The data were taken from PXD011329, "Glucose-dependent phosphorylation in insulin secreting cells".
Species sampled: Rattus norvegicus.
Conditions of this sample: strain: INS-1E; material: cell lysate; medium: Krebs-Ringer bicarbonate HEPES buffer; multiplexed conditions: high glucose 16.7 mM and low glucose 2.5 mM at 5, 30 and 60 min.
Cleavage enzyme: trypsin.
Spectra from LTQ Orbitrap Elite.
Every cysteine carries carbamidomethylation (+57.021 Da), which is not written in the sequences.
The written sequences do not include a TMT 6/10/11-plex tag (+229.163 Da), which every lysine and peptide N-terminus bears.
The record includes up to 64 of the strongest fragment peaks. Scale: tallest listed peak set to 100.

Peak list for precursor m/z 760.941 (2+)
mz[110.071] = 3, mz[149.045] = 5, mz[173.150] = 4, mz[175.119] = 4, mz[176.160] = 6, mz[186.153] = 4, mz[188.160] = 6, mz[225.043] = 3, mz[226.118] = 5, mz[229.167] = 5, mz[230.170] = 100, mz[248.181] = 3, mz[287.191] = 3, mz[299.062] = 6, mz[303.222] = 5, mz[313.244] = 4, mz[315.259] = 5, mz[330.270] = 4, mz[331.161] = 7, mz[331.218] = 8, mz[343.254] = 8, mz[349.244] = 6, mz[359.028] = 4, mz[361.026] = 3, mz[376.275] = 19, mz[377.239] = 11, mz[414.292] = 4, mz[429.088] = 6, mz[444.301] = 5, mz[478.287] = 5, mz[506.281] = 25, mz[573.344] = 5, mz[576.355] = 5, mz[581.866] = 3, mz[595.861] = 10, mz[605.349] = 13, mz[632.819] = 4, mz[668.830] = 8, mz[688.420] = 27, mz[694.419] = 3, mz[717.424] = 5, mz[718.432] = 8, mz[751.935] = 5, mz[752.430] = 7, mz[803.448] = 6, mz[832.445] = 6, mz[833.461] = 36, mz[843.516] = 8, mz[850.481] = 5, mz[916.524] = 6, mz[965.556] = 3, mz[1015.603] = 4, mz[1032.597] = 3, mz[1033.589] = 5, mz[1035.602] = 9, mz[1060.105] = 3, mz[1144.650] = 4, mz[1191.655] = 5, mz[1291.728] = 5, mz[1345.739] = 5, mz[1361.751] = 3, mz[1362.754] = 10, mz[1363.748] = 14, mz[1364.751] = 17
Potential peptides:
1. FEVLDKPQS, secure, 99%
Modifications: only the fixed ones; Elemental formula: C64[13C]8H115N13[15N]2O20; Intensity explained: 51%; Cleavages seen: 6 of 8; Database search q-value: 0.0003; Protein match: ATP synthase peripheral stalk subunit F6, mitochondrial (Atp5pf, P21571); Order not shown by the fragments: P7-S9
Peak labels: 331.161 y3 | 688.420 y4 | 803.448 y5 | 916.524 y6 | 1015.603 y7 | 1144.650 y8 | 377.239 b1 | 506.281 b2 | 605.349 b3 | 718.432 b4 | 833.461 b5 | 595.861 b6(2+) | 349.244 a1 | 478.287 a2 | 751.935 precursor-18(2+) | 752.430 precursor-17(2+) | 230.170 tag ion